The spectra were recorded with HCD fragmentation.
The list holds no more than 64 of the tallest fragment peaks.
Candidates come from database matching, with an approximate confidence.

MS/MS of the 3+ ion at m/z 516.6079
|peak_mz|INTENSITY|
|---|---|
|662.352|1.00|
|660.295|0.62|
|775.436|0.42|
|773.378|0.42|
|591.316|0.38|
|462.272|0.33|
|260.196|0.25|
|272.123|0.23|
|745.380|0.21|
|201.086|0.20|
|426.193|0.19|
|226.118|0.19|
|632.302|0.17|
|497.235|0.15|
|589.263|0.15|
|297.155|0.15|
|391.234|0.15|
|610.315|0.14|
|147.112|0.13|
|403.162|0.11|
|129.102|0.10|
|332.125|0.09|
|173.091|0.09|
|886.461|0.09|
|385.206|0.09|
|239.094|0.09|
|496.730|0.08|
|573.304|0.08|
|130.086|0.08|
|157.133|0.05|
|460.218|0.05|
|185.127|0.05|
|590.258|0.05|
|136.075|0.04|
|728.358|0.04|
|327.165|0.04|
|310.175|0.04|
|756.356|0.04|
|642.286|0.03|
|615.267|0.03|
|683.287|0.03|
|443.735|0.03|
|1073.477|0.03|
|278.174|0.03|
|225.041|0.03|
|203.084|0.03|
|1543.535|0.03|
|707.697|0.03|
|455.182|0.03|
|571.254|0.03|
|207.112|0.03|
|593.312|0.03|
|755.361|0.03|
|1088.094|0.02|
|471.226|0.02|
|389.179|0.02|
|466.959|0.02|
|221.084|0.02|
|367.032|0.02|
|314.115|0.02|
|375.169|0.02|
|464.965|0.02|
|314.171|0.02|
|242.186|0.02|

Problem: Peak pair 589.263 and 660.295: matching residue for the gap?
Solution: The spacing comes out at 71.032. That corresponds to alanine (A), residue mass 71.037.

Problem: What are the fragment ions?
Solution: 147.11 [y1 +K]; 260.20 [y2 +L]; 391.23 [y3 +M]; 462.27 [y4 +A]; 591.32 [y5 +E]; 662.35 [y6 +A]; 775.44 [y7 +L]; 389.18 [b3 +YPQ]; 460.22 [b4 +A]; 589.26 [b5 +E]; 660.30 [b6 +A]; 773.38 [b7 +L]; 886.46 [b8 +L]; 129.10 [y1-H2O]; 130.09 [y1-NH3]; 242.19 [y2-H2O]; 573.30 [y5-H2O]; 571.25 [b5-H2O]; 642.29 [b6-H2O]; 755.36 [b7-H2O]; 756.36 [b7-NH3]; 632.30 [a6]; 745.38 [a7]; 157.13 [internal AL-CO]; 173.09 [internal AE-CO]; 185.13 [internal AL]; 201.09 [internal AE]; 203.08 [internal AM]; 226.12 [internal PQ]; 272.12 [internal AEA]; 297.16 [internal PQA]; 314.12 [internal EAM-H2O]; 314.17 [internal EAL]; 332.13 [internal EAM]; 385.21 [internal AEAL]; 403.16 [internal AEAM]; 426.19 [internal PQAE]; 497.24 [internal PQAEA]; 610.32 [internal PQAEAL]; 136.08 [imm. Y]

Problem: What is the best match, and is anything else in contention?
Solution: {"YPQAEALLAEAMLK": "confident"}

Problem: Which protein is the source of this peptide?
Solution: Endophilin-A1 (SH3GL2, Q99962), residues 86 to 99.

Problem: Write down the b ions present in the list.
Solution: b3, b4, b5, b6, b7 and b8.